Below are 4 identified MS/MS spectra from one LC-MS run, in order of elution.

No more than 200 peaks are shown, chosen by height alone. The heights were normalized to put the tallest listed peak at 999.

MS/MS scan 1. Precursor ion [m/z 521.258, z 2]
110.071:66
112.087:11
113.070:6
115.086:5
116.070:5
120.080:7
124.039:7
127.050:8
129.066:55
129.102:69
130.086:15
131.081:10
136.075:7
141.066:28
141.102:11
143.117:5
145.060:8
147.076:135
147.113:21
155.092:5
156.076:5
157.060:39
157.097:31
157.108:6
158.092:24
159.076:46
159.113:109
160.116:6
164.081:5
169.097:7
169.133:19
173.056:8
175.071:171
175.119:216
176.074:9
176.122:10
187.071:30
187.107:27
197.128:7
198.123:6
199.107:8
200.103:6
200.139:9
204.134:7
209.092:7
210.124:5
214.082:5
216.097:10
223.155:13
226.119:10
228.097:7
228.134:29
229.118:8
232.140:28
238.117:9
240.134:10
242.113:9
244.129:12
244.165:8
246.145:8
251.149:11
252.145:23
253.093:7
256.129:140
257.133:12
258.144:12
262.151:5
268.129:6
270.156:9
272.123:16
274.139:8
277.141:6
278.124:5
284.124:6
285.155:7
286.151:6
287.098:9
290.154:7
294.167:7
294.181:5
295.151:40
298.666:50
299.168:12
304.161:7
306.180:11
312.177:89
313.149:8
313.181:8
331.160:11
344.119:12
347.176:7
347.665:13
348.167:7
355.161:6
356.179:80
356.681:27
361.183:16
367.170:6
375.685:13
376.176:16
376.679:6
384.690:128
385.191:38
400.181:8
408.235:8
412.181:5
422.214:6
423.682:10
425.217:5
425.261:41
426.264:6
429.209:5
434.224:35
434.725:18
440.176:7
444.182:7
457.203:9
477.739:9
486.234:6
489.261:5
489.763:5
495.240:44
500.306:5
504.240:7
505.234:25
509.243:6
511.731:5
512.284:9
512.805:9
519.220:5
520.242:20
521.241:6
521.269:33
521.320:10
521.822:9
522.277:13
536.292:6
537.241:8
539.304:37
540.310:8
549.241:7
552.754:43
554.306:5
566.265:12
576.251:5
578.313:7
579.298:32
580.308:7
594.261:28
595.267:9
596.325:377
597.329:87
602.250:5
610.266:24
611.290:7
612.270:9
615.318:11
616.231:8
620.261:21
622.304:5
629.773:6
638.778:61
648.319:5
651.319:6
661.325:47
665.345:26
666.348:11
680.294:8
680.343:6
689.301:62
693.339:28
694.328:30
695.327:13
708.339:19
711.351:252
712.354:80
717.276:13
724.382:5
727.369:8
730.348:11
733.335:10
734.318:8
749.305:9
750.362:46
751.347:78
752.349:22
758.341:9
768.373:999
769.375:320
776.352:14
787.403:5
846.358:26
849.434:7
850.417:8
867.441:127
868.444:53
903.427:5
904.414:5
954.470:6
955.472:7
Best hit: SSVGN[Deamidated]GNLHR
Confidence: 0.99
Monoisotopic mass: 1040.4999 Da
Intensity explained: 74%
Organism: Homo sapiens
Assignments: [(175.12, "y1"), (312.18, "y2"), (425.26, "y3"), (539.30, "y4"), (596.33, "y5"), (298.67, "y5 2+"), (711.35, "y6"), (356.18, "y6 2+"), (768.37, "y7"), (384.69, "y7 2+"), (867.44, "y8"), (434.22, "y8 2+"), (954.47, "y9"), (477.74, "y9 2+"), (175.07, "b2"), (274.14, "b3"), (331.16, "b4"), (157.11, "y1-H2O"), (158.09, "y1-NH3"), (294.17, "y2-H2O"), (295.15, "y2-NH3"), (408.24, "y3-NH3"), (579.30, "y5-NH3"), (290.15, "y5-NH3 2+"), (694.33, "y6-NH3"), (347.67, "y6-NH3 2+"), (751.35, "y7-NH3"), (376.18, "y7-NH3 2+"), (850.42, "y8-NH3"), (157.06, "b2-H2O"), (256.13, "b3-H2O"), (313.15, "b4-H2O"), (147.08, "a2"), (246.15, "a3"), (129.10, "int(VG-CO)"), (145.06, "int(GN[Deamidated]-CO)"), (157.10, "int(VG)"), (159.11, "int(SV-CO)"), (169.10, "int(SV-H2O)"), (173.06, "int(GN[Deamidated])"), (187.11, "int(SV)"), (200.14, "int(NL-CO)"), (223.16, "int(LH-CO)"), (226.12, "int(SVG-H2O)"), (228.13, "int(NL)"), (244.13, "int(SVG)"), (251.15, "int(LH)"), (272.12, "int(VGN[Deamidated])"), (285.16, "int(GNL)"), (287.10, "int(N[Deamidated]GN)"), (344.12, "int(GN[Deamidated]GN)"), (400.18, "int(N[Deamidated]GNL)"), (422.21, "int(GNLH)"), (110.07, "imm. H"), (112.09, "imm. R-NH3"), (160.12, "int(SV-CO) isotope"), (176.07, "b2 isotope"), (176.12, "y1 isotope"), (257.13, "b3-H2O isotope"), (299.17, "y5 2+ isotope"), (313.18, "y2 isotope"), (348.17, "y6-NH3 2+ isotope"), (356.68, "y6 2+ isotope"), (376.68, "y7-NH3 2+ isotope"), (385.19, "y7 2+ isotope"), (426.26, "y3 isotope"), (434.73, "y8 2+ isotope"), (540.31, "y4 isotope"), (597.33, "y5 isotope"), (695.33, "y6-NH3 isotope"), (712.35, "y6 isotope"), (752.35, "y7-NH3 isotope"), (769.38, "y7 isotope"), (868.44, "y8 isotope"), (955.47, "y9 isotope")]

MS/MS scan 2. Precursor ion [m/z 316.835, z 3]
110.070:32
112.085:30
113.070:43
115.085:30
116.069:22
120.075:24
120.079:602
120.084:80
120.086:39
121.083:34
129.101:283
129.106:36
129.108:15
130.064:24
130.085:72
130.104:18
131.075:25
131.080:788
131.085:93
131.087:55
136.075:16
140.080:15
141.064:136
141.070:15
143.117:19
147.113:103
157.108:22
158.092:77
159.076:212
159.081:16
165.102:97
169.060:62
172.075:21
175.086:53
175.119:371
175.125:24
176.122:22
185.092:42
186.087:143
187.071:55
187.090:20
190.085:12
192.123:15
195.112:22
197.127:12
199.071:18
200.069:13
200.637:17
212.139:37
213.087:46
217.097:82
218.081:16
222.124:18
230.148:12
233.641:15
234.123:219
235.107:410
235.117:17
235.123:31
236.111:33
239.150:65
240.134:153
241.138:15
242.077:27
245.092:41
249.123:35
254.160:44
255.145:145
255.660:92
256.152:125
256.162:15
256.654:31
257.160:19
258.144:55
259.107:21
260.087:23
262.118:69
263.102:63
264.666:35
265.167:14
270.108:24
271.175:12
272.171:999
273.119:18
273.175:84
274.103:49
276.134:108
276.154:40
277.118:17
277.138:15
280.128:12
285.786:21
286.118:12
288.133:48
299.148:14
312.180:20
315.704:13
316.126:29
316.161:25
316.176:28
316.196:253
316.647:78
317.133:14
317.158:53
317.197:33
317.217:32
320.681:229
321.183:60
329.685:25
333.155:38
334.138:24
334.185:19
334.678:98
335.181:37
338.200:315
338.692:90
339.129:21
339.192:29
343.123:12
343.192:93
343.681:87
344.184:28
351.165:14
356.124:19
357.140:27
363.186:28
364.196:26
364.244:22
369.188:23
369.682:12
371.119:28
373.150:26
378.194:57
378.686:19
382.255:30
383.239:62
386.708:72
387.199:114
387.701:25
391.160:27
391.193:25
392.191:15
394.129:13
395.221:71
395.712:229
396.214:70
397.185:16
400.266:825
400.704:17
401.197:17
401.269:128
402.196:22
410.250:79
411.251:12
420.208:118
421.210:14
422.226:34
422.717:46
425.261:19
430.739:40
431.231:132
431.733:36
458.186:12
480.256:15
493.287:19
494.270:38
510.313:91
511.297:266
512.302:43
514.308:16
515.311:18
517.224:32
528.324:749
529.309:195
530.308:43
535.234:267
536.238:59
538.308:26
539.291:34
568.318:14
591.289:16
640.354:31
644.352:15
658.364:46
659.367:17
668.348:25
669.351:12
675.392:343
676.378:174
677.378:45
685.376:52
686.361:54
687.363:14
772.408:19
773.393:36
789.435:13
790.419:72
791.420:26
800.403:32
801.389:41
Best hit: SAN[Deamidated]FQKPR
Confidence: 0.99
Monoisotopic mass: 947.4825 Da
Intensity explained: 56%
Organism: Homo sapiens
Assignments: [(175.12, "y1"), (272.17, "y2"), (400.27, "y3"), (200.64, "y3 2+"), (528.32, "y4"), (264.67, "y4 2+"), (675.39, "y5"), (338.20, "y5 2+"), (790.42, "y6"), (395.71, "y6 2+"), (431.23, "y7 2+"), (159.08, "b2"), (274.10, "b3"), (157.11, "y1-H2O"), (158.09, "y1-NH3"), (254.16, "y2-H2O"), (255.15, "y2-NH3"), (382.26, "y3-H2O"), (383.24, "y3-NH3"), (192.12, "y3-NH3 2+"), (510.31, "y4-H2O"), (511.30, "y4-NH3"), (256.15, "y4-NH3 2+"), (658.36, "y5-NH3"), (329.69, "y5-NH3 2+"), (773.39, "y6-NH3"), (387.20, "y6-NH3 2+"), (422.72, "y7-NH3 2+"), (141.06, "b2-H2O"), (378.69, "b7-H2O 2+"), (131.08, "a2"), (187.07, "int(AN[Deamidated])"), (235.11, "int(N[Deamidated]F-CO)"), (257.16, "int(QK)"), (263.10, "int(N[Deamidated]F)"), (276.13, "int(FQ)"), (334.14, "int(AN[Deamidated]F)"), (391.16, "int(N[Deamidated]FQ)"), (112.09, "imm. R-NH3"), (120.08, "imm. F"), (121.08, "imm. F isotope"), (176.12, "y1 isotope"), (236.11, "int(N[Deamidated]F-CO) isotope"), (256.65, "y4-NH3 2+ isotope"), (265.17, "y4 2+ isotope"), (273.18, "y2 isotope"), (277.14, "int(FQ) isotope"), (387.70, "y6-NH3 2+ isotope"), (396.21, "y6 2+ isotope"), (401.27, "y3 isotope"), (431.73, "y7 2+ isotope"), (512.30, "y4-NH3 isotope"), (659.37, "y5-NH3 isotope"), (791.42, "y6 isotope")]

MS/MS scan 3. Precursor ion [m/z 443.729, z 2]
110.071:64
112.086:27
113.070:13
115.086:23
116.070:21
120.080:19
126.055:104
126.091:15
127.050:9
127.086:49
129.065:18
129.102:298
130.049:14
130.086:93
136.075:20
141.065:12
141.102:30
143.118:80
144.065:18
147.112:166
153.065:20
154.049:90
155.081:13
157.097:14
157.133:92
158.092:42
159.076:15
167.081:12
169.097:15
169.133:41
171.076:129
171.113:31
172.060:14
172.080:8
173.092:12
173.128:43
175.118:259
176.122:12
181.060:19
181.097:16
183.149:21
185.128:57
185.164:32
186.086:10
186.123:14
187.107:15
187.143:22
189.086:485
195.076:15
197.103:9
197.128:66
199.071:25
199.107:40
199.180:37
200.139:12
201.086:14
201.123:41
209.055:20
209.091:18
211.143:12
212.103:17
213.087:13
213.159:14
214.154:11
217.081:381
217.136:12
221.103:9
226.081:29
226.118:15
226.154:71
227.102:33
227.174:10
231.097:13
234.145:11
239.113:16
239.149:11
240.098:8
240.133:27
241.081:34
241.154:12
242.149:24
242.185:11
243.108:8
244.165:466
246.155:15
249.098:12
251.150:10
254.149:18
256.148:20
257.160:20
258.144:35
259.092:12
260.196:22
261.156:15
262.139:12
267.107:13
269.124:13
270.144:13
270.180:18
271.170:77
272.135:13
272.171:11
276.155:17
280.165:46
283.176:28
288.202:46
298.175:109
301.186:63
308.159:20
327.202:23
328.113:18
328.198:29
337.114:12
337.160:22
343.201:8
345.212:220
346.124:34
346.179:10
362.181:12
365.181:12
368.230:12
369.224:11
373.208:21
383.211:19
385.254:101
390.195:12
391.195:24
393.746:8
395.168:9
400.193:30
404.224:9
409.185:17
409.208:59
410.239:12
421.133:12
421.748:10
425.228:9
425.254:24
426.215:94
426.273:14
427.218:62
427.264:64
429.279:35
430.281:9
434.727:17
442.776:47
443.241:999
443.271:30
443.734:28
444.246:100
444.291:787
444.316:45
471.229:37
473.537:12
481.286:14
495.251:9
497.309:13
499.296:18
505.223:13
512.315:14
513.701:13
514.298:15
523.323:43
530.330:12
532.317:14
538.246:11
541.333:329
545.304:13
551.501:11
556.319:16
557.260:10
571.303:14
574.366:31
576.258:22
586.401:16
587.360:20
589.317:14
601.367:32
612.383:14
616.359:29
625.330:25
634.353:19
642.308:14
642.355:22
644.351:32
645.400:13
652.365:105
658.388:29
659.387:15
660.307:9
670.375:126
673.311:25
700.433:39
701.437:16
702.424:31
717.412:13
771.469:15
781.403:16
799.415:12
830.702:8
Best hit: SEEPVTPK
Confidence: 0.98
Monoisotopic mass: 885.4444 Da
Intensity explained: 38%
Organism: Homo sapiens
Assignments: [(147.11, "y1"), (244.17, "y2"), (345.21, "y3"), (541.33, "y5"), (271.17, "y5 2+"), (670.38, "y6"), (799.42, "y7"), (217.08, "b2"), (346.12, "b3"), (129.10, "y1-H2O"), (130.09, "y1-NH3"), (226.15, "y2-H2O"), (327.20, "y3-H2O"), (426.27, "y4-H2O"), (523.32, "y5-H2O"), (652.37, "y6-H2O"), (781.40, "y7-H2O"), (199.07, "b2-H2O"), (328.11, "b3-H2O"), (189.09, "a2"), (434.73, "prec-H2O 2+"), (169.13, "int(PV-CO)"), (171.11, "int(TP-CO)"), (173.13, "int(VT-CO)"), (181.10, "int(TP-H2O)"), (197.13, "int(PV)"), (199.11, "int(TP)"), (201.12, "int(VT)"), (209.09, "int(EP-H2O)"), (227.10, "int(EP)"), (231.10, "int(EE-CO)"), (241.08, "int(EE-H2O)"), (259.09, "int(EE)"), (280.17, "int(PVT-H2O)"), (298.18, "int(PVT)"), (427.22, "int(EPVT)")]

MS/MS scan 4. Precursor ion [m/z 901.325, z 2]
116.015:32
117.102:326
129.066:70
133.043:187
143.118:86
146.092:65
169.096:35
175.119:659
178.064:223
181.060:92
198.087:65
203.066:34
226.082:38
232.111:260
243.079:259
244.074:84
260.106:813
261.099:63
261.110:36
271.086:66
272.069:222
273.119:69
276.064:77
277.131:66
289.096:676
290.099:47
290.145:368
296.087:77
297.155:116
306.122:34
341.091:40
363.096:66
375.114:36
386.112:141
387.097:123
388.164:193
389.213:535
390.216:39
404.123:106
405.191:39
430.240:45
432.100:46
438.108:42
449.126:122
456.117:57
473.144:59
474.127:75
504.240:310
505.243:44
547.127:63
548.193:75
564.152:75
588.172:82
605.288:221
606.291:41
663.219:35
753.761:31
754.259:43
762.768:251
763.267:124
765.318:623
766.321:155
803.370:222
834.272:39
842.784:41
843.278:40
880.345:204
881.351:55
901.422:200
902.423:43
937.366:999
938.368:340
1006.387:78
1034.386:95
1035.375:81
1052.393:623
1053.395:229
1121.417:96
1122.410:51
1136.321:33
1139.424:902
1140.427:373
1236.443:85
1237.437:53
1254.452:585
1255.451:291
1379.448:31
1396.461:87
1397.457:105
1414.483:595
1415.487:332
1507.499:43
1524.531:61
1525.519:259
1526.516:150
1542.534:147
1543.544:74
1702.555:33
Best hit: VC[Carbamidomethyl]QC[Carbamidomethyl]DSN[Deamidated]GDC[Carbamidomethyl]TDVDR
Confidence: 0.99
Monoisotopic mass: 1800.6349 Da
Intensity explained: 79%
Organism: Homo sapiens
Assignments: [(175.12, "y1"), (290.15, "y2"), (389.21, "y3"), (504.24, "y4"), (605.29, "y5"), (765.32, "y6"), (880.35, "y7"), (937.37, "y8"), (1052.39, "y9"), (1139.42, "y10"), (1254.45, "y11"), (1414.48, "y12"), (1542.53, "y13"), (1702.56, "y14"), (260.11, "b2"), (388.16, "b3"), (548.19, "b4"), (663.22, "b5"), (273.12, "y2-NH3"), (1034.39, "y9-H2O"), (1035.38, "y9-NH3"), (1121.42, "y10-H2O"), (1236.44, "y11-H2O"), (1396.46, "y12-H2O"), (1397.46, "y12-NH3"), (1524.53, "y13-H2O"), (1525.52, "y13-NH3"), (762.77, "y13-H2O 2+"), (842.78, "y14-H2O 2+"), (232.11, "a2"), (203.07, "int(DS)"), (261.10, "int(C[Carbamidomethyl]Q-CO)"), (276.06, "int(C[Carbamidomethyl]D)"), (289.10, "int(C[Carbamidomethyl]Q)"), (363.10, "int(C[Carbamidomethyl]DS)"), (375.11, "int(DSN[Deamidated]G)"), (404.12, "int(QC[Carbamidomethyl]D)"), (449.13, "int(C[Carbamidomethyl]QC[Carbamidomethyl])"), (564.15, "int(C[Carbamidomethyl]QC[Carbamidomethyl]D)"), (133.04, "imm. C(cam)"), (261.11, "b2 isotope"), (290.10, "int(C[Carbamidomethyl]Q) isotope"), (390.22, "y3 isotope"), (505.24, "y4 isotope"), (606.29, "y5 isotope"), (763.27, "y13-H2O 2+ isotope"), (766.32, "y6 isotope"), (843.28, "y14-H2O 2+ isotope"), (881.35, "y7 isotope"), (938.37, "y8 isotope"), (1053.40, "y9 isotope"), (1140.43, "y10 isotope"), (1237.44, "y11-H2O isotope"), (1255.45, "y11 isotope"), (1415.49, "y12 isotope"), (1526.52, "y13-NH3 isotope"), (1543.54, "y13 isotope")]

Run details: The sample was sourced from Homo sapiens. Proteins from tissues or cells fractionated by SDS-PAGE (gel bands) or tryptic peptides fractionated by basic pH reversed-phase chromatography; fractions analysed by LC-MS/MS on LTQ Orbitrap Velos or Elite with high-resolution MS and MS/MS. The digestion used trypsin. The peptide ions were fragmented by HCD.